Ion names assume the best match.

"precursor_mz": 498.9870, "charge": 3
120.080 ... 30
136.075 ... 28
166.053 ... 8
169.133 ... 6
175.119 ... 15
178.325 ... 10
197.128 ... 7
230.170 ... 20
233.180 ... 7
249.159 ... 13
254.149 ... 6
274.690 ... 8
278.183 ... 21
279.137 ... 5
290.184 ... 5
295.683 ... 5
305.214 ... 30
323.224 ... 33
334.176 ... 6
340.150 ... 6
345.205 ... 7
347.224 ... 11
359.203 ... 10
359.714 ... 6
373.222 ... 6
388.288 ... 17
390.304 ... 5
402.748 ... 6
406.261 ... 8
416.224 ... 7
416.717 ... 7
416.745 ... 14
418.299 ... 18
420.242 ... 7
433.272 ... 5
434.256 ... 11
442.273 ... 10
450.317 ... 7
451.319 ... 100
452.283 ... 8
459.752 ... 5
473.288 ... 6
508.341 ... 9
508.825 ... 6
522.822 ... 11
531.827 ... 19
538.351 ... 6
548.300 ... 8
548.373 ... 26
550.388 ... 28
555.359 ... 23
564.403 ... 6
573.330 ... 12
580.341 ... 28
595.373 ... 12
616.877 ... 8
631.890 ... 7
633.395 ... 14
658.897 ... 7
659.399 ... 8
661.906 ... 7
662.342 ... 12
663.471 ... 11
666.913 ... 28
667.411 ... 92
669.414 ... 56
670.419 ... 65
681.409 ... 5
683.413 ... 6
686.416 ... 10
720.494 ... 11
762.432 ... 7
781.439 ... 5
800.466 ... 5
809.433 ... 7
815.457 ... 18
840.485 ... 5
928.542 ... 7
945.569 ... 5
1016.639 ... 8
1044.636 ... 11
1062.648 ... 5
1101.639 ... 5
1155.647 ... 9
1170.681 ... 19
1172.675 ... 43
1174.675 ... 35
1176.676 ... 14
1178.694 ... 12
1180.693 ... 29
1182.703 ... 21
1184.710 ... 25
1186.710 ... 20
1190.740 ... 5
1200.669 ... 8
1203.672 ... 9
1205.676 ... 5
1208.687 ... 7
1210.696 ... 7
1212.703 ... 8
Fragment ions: 451.319 y1 +K(tmtpro) | 550.388 y2 +V | 663.471 y3 +L | 434.256 b1 +(tmtpro)-E | 295.683 b2²⁺ +R | 416.745 b4²⁺ +LE | 945.569 b5 +L | 473.288 b5²⁺ | 1044.636 b6 +V | 522.822 b6²⁺ | 573.330 b2-NH3 | 686.416 b3-NH3 | 815.457 b4-NH3 | 928.542 b5-NH3 | 406.261 a1 | 1016.639 a6 | 305.214 whole tag
Rank 1: (tmtpro)-ERLELVK(tmtpro) [0.85]
Mods: a TMTpro tag on the N-terminus and a TMTpro tag on K7 | Molecular formula: C55[13C]14H121N13[15N]4O18 | Share of listed intensity explained: 20% | Bonds covered: 5 of 6 | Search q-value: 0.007 | Residues the ladder does not order: L3-E4

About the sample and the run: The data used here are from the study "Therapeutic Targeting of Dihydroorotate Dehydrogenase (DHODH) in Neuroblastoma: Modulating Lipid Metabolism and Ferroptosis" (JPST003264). The sample originates from Homo sapiens. Conditions of this sample: strain: SK-N-BE(2)C; material: cells; medium: DMEM with 10% fetal bovine serum; mixed conditions: Regorafenib vs DMSO vehicle, DHODH shRNA knockdown vs LacZ control; fraction: fraction 7. Protease for the digest: trypsin. Fragmentation by HCD; spectra measured on Orbitrap Fusion Lumos.